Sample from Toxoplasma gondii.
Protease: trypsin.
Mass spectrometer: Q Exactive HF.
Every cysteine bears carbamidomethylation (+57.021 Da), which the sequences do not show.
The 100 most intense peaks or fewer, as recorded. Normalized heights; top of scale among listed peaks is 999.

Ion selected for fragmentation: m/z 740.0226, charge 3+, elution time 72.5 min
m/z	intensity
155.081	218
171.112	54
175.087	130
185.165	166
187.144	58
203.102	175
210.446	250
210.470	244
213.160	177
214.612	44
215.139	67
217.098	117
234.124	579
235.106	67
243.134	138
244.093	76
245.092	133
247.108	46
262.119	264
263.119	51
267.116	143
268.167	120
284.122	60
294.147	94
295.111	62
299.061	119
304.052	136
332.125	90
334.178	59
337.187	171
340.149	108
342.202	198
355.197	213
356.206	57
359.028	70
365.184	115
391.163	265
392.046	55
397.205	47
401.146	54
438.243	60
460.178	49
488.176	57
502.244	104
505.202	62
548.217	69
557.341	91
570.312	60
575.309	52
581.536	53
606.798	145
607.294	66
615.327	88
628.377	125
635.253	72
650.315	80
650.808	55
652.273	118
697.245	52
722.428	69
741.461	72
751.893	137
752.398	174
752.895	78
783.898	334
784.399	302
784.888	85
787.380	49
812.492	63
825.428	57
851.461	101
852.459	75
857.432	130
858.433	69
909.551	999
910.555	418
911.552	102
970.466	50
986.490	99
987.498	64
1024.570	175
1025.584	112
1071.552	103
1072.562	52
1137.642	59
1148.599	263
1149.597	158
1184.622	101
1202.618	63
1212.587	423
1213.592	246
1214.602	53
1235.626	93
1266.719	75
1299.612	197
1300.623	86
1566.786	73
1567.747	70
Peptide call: NFENFPGLSPEELELHAM(+15.99)K
Chance of being right: 99%
Lower-ranked matches: none close
Chemical formula: C99H148N24O32S
Calculated monoisotopic mass: 2217.0412 Da
Mass error: +2.1 ppm
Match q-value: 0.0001
Protein: Proteasome subunit alpha type 1, putative (TGME49_278050, S8ESW5)
Organism: Toxoplasma gondii
Neutral mass: 2217.046 Da
Assignments: a2 at 234.124 | b2-17 at 245.092 | b2 at 262.119 | internal PGL at 268.167 | y2 at 294.147 | internal PGLS at 355.197 | y3 at 365.184 | b3 at 391.163 | y4-64 at 438.243 | b4-17 at 488.176 | y4 at 502.244 | b4 at 505.202 | y10^2 at 606.798 | y10^2+i at 607.294 | y5 at 615.327 | b5-17 at 635.253 | y11^2 at 650.315 | b5 at 652.273 | y14-64^2 at 751.893 | y14-64^2+i at 752.398 | y14-64^2+2i at 752.895 | y14^2 at 783.898 | y14^2+i at 784.399 | y15-64^2 at 825.428 | y15^2 at 857.432 | y17-17^2 at 970.466 | y8 at 986.490 | y8+i at 987.498 | y10-64 at 1148.599 | y10-64+i at 1149.597 | y10 at 1212.587 | y10+i at 1213.592 | y10+2i at 1214.602 | y11-64 at 1235.626 | y11 at 1299.612 | y11+i at 1300.623 | y14 at 1566.786